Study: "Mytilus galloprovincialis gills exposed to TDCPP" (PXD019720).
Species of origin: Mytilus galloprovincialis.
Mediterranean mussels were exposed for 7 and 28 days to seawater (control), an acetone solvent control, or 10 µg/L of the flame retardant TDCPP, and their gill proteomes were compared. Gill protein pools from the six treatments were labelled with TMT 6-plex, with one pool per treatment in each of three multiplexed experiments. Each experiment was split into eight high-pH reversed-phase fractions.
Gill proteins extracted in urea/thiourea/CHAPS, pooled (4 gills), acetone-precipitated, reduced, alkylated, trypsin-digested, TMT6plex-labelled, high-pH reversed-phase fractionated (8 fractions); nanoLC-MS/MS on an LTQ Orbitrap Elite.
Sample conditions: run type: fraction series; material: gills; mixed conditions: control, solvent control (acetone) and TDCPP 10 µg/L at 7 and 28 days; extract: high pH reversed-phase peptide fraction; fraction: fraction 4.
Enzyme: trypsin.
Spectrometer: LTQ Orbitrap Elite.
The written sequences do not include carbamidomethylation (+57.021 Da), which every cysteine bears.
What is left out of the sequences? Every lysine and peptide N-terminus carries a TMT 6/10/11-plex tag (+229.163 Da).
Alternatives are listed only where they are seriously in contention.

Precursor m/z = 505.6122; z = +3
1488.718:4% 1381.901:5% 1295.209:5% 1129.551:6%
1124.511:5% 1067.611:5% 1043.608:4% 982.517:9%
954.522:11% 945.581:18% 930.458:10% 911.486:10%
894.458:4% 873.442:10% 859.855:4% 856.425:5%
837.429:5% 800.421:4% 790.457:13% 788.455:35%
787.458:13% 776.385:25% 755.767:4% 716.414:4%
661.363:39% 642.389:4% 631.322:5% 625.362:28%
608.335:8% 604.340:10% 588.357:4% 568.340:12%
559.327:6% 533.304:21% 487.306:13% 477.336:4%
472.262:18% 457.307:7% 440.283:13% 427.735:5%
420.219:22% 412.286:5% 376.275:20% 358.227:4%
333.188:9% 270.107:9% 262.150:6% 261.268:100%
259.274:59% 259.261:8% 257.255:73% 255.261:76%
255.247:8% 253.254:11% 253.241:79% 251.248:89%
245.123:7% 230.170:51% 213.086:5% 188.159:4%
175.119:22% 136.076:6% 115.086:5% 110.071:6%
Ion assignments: {"175.119": "y1 +R", "262.150": "y2 +S", "333.188": "y3 +A", "420.219": "y4 +S", "533.304": "y5 +L", "604.340": "y6 +A", "661.363": "y7 +G", "776.385": "y8 +D", "873.442": "y9 +P", "930.458": "y10 +G", "1129.551": "y12 +AQ", "457.307": "b2 +RA", "642.389": "b4 +QG", "427.735": "b6 2+ +PD", "911.486": "b7 +G", "982.517": "b8 +A", "245.123": "y2-NH3", "856.425": "y9-NH3", "440.283": "b2-NH3", "568.340": "b3-NH3", "625.362": "b4-NH3", "837.429": "b6-NH3", "894.458": "b7-NH3", "270.107": "internal GPD", "230.170": "intact tag"}
Ranked matches:
1. RAQGPDGALSASR: 99%
Modifications: only the fixed ones; Theoretical neutral mass: 1513.8164 Da; Error: -1.1 ppm; Share of listed intensity explained: 32%; Bonds covered: 12 of 12; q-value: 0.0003; Source protein: Nicotinate phosphoribosyltransferase (MGAL_10B028760, A0A8B6D3L1); Location: 179-191; Protein's organism: Mytilus galloprovincialis; Neutral mass: 1513.815 Da; Residues the ladder does not order: none